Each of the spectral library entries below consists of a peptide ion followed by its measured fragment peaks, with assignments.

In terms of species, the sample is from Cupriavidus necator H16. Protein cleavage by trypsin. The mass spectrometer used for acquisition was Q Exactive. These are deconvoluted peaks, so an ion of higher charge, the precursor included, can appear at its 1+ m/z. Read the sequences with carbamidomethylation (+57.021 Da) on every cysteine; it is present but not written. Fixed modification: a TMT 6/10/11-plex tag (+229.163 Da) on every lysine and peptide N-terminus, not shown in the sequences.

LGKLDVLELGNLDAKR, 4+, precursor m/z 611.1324
[101.072,10]
[102.056,24] [immonium E]
[110.072,30]
[112.088,17] [immonium R-NH3]
[120.082,60]
[136.077,42]
[143.119,17]
[158.093,13] [y1-NH3]
[173.151,21]
[175.120,71] [y1]
[186.154,19]
[230.172,131] [tag ion]
[239.096,13]
[285.010,19]
[299.063,17]
[315.261,11] [a1]
[343.256,17] [b1]
[355.070,66]
[376.278,88]
[379.273,11] [b3^2+]
[433.299,33]
[475.346,32]
[546.383,14]
[573.347,14]
[603.417,172] [y3]
[614.373,17]
[622.304,13]
[660.428,15]
[662.341,12]
[731.464,11]
[745.416,13]
[831.529,17] [y5]
[842.629,10]
[848.465,14]
[859.454,14]
[875.451,42]
[985.649,185] [b5]
[1002.588,16] [y7]
[1084.717,47] [b6]
[1115.681,44] [y8]
[1197.801,47] [b7]
[1244.718,13] [y9]
[1298.850,14] [a8]
[1326.845,90] [b8]
[1357.807,22] [y10]
[1423.700,25]
[1439.933,23] [b9]
[1456.873,57] [y11]
[1496.953,23] [b10]
[1571.896,18] [y12]
[1610.990,20] [b11]
[1839.102,28] [b13]
[1945.141,11]
[2099.266,46] [y15]
[2115.254,11]
[2132.275,70]
[2134.277,21]
[2212.349,21]
[2269.375,65]
[2286.393,462]
[2315.392,16]
[2423.512,20]
[2441.515,1000] [precursor]
Reliability: confident